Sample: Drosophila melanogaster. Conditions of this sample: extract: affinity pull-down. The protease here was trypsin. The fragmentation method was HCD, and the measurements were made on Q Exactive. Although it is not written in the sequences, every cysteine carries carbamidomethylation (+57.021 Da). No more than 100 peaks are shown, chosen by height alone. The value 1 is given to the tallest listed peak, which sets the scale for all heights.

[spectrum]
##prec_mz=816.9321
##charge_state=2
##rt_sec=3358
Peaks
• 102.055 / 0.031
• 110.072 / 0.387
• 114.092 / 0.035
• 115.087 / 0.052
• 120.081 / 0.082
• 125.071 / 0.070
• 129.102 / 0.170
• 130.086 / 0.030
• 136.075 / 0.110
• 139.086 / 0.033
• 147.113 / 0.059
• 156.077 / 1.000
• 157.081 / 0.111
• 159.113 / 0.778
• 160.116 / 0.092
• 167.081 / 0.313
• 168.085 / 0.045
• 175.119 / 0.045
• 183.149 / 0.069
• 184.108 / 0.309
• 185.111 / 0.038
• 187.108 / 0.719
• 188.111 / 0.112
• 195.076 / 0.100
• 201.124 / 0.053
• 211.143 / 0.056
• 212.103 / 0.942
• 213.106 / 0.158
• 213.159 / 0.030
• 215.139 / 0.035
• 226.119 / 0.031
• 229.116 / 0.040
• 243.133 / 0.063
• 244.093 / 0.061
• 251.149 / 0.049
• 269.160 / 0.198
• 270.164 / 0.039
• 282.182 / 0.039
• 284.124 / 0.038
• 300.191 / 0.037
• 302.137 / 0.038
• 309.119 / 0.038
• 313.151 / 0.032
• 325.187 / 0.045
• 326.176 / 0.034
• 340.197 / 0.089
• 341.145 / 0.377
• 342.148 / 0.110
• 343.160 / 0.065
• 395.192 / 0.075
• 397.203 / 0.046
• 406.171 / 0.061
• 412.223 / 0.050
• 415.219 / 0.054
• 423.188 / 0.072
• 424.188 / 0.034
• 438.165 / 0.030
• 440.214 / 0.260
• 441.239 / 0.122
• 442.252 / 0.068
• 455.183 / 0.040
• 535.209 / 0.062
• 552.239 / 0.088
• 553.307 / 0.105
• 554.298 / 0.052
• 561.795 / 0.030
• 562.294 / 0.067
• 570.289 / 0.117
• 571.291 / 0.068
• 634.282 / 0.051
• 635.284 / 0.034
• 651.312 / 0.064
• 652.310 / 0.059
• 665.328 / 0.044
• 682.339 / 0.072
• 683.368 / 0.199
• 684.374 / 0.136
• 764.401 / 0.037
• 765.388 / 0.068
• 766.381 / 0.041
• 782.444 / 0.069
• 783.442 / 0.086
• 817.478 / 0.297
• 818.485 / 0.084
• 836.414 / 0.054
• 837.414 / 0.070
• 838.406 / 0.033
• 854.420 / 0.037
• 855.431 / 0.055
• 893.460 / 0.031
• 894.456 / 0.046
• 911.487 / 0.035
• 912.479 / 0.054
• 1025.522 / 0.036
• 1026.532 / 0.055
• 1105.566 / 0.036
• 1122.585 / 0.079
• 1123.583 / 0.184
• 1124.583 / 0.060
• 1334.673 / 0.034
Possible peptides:
* SVLPNPNEVLETALH - very high
PTMs: none
Formula: C72H117N19O24
Mass error: -1.4 ppm
Bond coverage: 12 of 14
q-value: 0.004
Taxon: Drosophila melanogaster
Order not fixed by the main ion series: S1-V2, P4-N5
Labelled peaks:
102.06,Imm-E
110.07,Imm-H
156.08,y1
157.08,y1 13C
159.11,a2
160.12,a2 13C
187.11,b2
188.11,b2 13C
251.15,y2-18
269.16,y2
270.16,y2 13C
282.18,b3-18
284.12,int. ETA-18
300.19,b3
302.14,int. ETA
325.19,int. LPN
340.20,y3
341.15,int. PNE
342.15,int. PNE 13C
343.16,int. NEV
415.22,int. LETA
440.21,int. PNEV
441.24,y4
552.24,int. PNPNE
561.80,y10^2
570.29,y5
571.29,y5 13C
651.31,int. PNPNEV
682.34,int. PNEVLE
683.37,y6
684.37,y6 13C
764.40,y14-18^2
782.44,y7
893.46,y8-18
911.49,y8
1025.52,y9
1105.57,y10-17
1122.59,y10